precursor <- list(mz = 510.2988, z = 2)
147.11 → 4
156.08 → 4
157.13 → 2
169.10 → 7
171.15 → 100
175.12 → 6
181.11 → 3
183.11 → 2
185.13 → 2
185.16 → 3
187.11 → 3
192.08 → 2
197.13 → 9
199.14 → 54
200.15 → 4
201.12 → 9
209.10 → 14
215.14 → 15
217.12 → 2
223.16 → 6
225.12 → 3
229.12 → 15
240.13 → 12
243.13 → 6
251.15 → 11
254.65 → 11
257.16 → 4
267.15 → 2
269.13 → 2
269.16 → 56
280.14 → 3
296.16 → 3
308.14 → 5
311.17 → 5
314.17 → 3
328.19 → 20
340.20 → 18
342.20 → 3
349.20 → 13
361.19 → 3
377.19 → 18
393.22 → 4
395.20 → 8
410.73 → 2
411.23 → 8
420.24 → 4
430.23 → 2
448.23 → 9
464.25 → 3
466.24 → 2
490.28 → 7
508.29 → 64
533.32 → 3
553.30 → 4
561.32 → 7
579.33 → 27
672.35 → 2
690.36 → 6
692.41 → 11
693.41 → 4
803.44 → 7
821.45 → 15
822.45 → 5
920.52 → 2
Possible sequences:
1. VVEIAPAAHL (99%)
Mods: none; Theoretical neutral mass: 1018.5811 Da; Cleavages seen: 8 of 9; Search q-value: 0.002; Source protein: Pyruvate carboxylase, mitochondrial (PC, P11498); Protein positions: 274-283; Taxon: Homo sapiens; Measured neutral mass: 1018.583 Da; Cleavage: one end was not made by the enzyme; Residues whose order the peaks leave open: H9-L10
Fragment ions: a2 = 171.15 | y5 = 508.29 | y2 = 269.16 | b2 = 199.14 | y6 = 579.33 | b3 = 328.19 | y3 = 340.20 | PAAH internal = 377.19 | EI-CO internal = 215.14 | VE internal = 229.12 | y8 = 821.45 | AH internal = 209.10 | APA internal = 240.13 | y5^2 = 254.65 | y2-H2O = 251.15 | y7 = 692.41 | VE-CO internal = 201.12 | y4 = 411.23 | y8-H2O = 803.44 | AP internal = 169.10 | EI internal = 243.13 | APAA internal = 311.17 | EIA internal = 314.17 | AH-CO internal = 181.11 | VEI internal = 342.20 | EIA-H2O internal = 296.16 | EI-H2O internal = 225.12 | AAH internal = 280.14 | IA-CO internal = 157.13 | y9 = 920.52 | IA internal = 185.13

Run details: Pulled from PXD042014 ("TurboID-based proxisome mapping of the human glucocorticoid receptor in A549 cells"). The sample was obtained from Homo sapiens. Conditions of this sample: strain: A549; material: cells; extract: streptavidin pull-down of biotinylated proteins. Digested with trypsin. Spectra were recorded on Q Exactive HF using HCD fragmentation.